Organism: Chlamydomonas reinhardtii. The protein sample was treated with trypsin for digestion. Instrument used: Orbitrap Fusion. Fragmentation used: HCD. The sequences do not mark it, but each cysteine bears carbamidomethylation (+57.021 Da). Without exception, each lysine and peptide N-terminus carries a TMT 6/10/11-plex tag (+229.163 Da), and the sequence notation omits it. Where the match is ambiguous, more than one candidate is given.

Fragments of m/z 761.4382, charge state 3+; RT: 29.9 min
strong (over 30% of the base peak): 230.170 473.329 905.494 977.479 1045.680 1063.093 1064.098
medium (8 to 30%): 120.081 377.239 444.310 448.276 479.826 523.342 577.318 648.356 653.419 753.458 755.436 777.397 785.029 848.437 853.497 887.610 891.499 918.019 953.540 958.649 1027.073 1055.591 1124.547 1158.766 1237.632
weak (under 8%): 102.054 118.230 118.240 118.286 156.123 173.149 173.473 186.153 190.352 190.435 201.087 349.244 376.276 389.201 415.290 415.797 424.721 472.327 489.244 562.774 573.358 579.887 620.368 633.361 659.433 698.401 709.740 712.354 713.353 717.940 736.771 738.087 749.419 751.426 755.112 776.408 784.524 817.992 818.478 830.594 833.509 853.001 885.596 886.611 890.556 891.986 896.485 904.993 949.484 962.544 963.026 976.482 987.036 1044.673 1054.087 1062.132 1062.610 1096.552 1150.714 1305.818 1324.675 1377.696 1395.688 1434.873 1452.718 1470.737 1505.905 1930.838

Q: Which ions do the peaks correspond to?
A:
  376.28 y1 +K
  473.33 y2 +P
  830.59 y3 +K
  415.80 y3²⁺
  887.61 y4 +G
  444.31 y4²⁺
  958.65 y5 +A
  479.83 y5²⁺
  1045.68 y6 +S
  523.34 y6²⁺
  1158.77 y7 +I
  579.89 y7²⁺
  1305.82 y8 +F
  653.42 y8²⁺
  1434.87 y9 +E
  717.94 y9²⁺
  1505.91 y10 +A
  753.46 y10²⁺
  853.50 y12²⁺ +AE
  918.02 y13²⁺ +E
  953.54 y14²⁺ +A
  377.24 b1 +F
  448.28 b2 +A
  577.32 b3 +E
  648.36 b4 +A
  777.40 b5 +E
  848.44 b6 +A
  977.48 b7 +E
  1124.55 b8 +F
  1237.63 b9 +I
  1324.68 b10 +S
  1395.69 b11 +A
  1452.72 b12 +G
  905.49 b13²⁺ +K
  1377.70 b11-H2O
  896.49 b13-H2O²⁺
  349.24 a1
  949.48 a7
  1096.55 a8
  755.44 precursor-H2O³⁺
  201.09 internal AE
  415.29 internal GK
  573.36 internal SAGK
  102.05 Imm-E
  120.08 Imm-F
  230.17 tag ion

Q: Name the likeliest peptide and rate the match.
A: FAEAEAEFISAGKPK (very high)

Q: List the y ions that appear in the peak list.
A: y1, y2, y3, y4, y5, y6, y7, y8, y9, y10, y12, y13 and y14.

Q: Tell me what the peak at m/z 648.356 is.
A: The ion b4 gives the peak at m/z 648.356; it corresponds to the first 4 residues (FAEA), charge 1+.

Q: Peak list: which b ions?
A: b1, b2, b3, b4, b5, b6, b7, b8, b9, b10, b11, b12 and b13.

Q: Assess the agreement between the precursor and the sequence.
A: Since the calculated m/z is 761.4382, the error works out to 0.0 ppm.